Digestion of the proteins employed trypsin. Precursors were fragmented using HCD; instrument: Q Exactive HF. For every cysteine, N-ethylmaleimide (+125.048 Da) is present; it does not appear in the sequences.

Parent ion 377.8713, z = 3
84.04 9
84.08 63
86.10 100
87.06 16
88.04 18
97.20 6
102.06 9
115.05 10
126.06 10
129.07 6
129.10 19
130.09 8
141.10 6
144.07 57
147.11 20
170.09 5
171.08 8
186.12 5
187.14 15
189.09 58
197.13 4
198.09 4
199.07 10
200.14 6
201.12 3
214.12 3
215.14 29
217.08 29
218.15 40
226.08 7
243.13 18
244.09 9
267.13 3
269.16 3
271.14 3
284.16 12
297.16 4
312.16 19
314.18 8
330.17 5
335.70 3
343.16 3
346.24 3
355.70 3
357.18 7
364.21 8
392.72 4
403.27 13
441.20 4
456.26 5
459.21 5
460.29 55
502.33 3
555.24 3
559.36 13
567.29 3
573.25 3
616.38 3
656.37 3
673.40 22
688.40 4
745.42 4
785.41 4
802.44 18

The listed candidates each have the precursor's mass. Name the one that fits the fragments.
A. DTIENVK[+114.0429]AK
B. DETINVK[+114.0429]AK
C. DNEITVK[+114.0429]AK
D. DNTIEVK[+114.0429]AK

A, namely DTIENVK[+114.0429]AK. b and y ions matched in the spectrum: 10 for A, 7 for B, 5 for C and 6 for D.

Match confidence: confident
Fragment ions: imm. L/I = 86.10, imm. K-17 = 84.08, a2 = 189.09, y3 = 460.29, y2 = 218.15, b2 = 217.08, int. TI = 215.14, y5 = 673.40, y1 = 147.11, y1-18 = 129.10, b3-18 = 312.16, int. IE = 243.13, y6 = 802.44, a1 = 88.04, imm. N = 87.06, int. TI-28 = 187.14, y4 = 559.36, b2-18 = 199.07, int. EN = 244.09, imm. E-18 = 84.04, imm. E = 102.06, y1-17 = 130.09, int. K[+114.0429]A = 314.18, int. IEN = 357.18, int. EN-18 = 226.08, y2-18 = 200.14, b3 = 330.17, int. NVK[+114.0429] = 456.26, b4 = 459.21, int. NV-28 = 186.12, y6-17 = 785.41, b4-18 = 441.20, int. TI-18 = 197.13, y6-18^2 = 392.72, y2-17 = 201.12, b5-18 = 555.24, int. NV = 214.12, b5 = 573.25, int. ENV = 343.16, y5-17 = 656.37